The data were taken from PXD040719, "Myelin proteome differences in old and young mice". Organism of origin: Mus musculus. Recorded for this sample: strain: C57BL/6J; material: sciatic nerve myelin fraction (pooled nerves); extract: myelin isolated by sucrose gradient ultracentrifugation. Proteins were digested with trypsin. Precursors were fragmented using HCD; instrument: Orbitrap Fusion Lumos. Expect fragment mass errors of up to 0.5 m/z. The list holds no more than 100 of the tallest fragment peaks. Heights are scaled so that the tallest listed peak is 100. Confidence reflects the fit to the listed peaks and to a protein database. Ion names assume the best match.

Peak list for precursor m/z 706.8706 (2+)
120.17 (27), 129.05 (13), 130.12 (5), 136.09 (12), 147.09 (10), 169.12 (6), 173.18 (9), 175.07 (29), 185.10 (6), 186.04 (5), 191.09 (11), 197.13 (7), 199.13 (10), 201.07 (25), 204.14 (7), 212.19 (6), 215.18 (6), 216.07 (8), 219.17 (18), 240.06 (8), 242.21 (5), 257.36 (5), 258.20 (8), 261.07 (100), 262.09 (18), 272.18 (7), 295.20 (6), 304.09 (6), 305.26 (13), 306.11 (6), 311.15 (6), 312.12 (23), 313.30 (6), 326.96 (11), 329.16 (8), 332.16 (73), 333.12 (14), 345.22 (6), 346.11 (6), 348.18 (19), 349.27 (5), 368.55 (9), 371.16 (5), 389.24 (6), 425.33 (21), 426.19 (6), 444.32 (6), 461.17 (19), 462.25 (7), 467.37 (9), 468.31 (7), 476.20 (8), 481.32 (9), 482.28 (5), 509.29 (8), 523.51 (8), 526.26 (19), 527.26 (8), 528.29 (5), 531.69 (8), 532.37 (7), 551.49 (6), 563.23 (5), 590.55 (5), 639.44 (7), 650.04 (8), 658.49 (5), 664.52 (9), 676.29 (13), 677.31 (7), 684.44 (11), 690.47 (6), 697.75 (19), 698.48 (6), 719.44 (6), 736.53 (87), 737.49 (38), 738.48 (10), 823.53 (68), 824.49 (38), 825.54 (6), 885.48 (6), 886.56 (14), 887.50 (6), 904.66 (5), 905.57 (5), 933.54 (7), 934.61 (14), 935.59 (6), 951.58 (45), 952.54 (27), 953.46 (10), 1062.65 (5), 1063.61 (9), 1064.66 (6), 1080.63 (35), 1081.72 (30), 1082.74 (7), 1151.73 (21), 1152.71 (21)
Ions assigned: [(175.07, "y1"), (312.12, "y2"), (425.33, "y3"), (526.26, "y4"), (639.44, "y5"), (736.53, "y6"), (823.53, "y7"), (951.58, "y8"), (1080.63, "y9"), (1151.73, "y10"), (650.04, "y11²⁺"), (295.20, "y2-NH3"), (509.29, "y4-NH3"), (719.44, "y6-NH3"), (933.54, "y8-H2O"), (934.61, "y8-NH3"), (1062.65, "y9-H2O"), (1063.61, "y9-NH3"), (444.32, "b4-H2O"), (305.26, "a3"), (697.75, "precursor-H2O²⁺"), (120.17, "immonium F"), (426.19, "y3 iso1"), (527.26, "y4 iso1"), (737.49, "y6 iso1"), (824.49, "y7 iso1"), (935.59, "y8-NH3 iso1"), (952.54, "y8 iso1"), (1064.66, "y9-NH3 iso1"), (1081.72, "y9 iso1")]
Call: [+43.0058]-AFAEQSPLTLHR (confidence 85%)
Formula: C62H97N19O19 | Mass error: +4.1 ppm | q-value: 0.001 | Observed mass: 1411.727 Da | Order not fixed by the main ion series: none